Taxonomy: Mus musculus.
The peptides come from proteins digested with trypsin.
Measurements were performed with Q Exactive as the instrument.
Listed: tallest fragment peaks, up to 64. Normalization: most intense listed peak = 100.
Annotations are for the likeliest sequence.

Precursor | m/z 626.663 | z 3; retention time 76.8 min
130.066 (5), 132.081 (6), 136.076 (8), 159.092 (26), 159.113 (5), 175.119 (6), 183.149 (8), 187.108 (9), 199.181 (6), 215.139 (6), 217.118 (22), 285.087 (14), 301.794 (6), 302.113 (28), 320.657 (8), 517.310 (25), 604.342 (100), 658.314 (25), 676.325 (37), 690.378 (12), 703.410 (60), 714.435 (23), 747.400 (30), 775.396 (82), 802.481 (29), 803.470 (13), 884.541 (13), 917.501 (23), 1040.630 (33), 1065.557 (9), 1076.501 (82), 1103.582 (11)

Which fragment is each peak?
{"159.092": "imm(W)", "159.113": "VS-28 internal", "175.119": "y(1)", "187.108": "VS internal", "302.113": "WD internal", "517.310": "y(5)", "604.342": "y(6)", "658.314": "b(6)-18", "676.325": "b(6)", "703.410": "y(7)", "747.400": "a(7)", "775.396": "b(7)", "802.481": "y(8)", "917.501": "y(9)", "1076.501": "b(9)", "1103.582": "y(10)"}

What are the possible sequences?
RDTTTTVWDVVSATVAR 0.99

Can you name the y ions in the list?
y1, y5, y6, y7, y8, y9 and y10.